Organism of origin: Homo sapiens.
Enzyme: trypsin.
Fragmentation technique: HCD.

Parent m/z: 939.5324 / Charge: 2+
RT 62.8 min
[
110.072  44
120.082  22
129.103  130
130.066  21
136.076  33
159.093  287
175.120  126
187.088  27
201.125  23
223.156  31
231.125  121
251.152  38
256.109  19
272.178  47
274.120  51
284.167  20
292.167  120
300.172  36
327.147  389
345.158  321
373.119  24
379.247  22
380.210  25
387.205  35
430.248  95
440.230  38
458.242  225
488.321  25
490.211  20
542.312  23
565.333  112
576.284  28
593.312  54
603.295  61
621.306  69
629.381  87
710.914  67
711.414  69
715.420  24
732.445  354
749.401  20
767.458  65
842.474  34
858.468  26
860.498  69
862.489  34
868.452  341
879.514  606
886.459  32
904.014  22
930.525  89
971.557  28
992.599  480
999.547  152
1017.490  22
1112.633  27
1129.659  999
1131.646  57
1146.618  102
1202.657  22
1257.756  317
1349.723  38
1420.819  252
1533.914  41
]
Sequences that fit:
1. ASWLYKHIFPFSLIR: confident, 99%
Theoretical neutral mass: 1877.0352 Da; Error: +8.0 ppm; Share of listed intensity explained: 92%; Backbone bonds with an ion: 11 of 14; Organism: Homo sapiens; Order not shown by the fragments: P10-F11, S12-I14
Fragment assignments: 175.120 = y(1) | 488.321 = y(4) | 732.445 = y(6) | 879.514 = y(7) | 992.599 = y(8) | 1129.659 = y(9) | 565.333 = y(9)^2+ | 1257.756 = y(10) | 629.381 = y(10)^2+ | 1420.819 = y(11) | 710.914 = y(11)^2+ | 1533.914 = y(12) | 767.458 = y(12)^2+ | 860.498 = y(13)^2+ | 904.014 = y(14)^2+ | 345.158 = b(3) | 458.242 = b(4) | 621.306 = b(5) | 749.401 = b(6) | 886.459 = b(7) | 999.547 = b(8) | 1146.618 = b(9) | 715.420 = y(6)-17 | 862.489 = y(7)-17 | 1112.633 = y(9)-17 | 327.147 = b(3)-18 | 440.230 = b(4)-18 | 603.295 = b(5)-18 | 868.452 = b(7)-18 | 430.248 = a(4) | 593.312 = a(5) | 858.468 = a(7) | 971.557 = a(8) | 930.525 = precursor-18^2+ | 201.125 = int(SL) | 223.156 = int(HI-28) | 251.152 = int(HI) | 256.109 = int(SW-18) | 272.178 = int(WL-28) | 274.120 = int(SW) | 292.167 = int(YK) | 300.172 = int(WL) | 379.247 = int(KHI) | 387.205 = int(SWL) | 542.312 = int(LYKH) | 110.072 = immonium H | 120.082 = immonium F | 136.076 = immonium Y | 159.093 = immonium W | 711.414 = y(11)^2+ isotope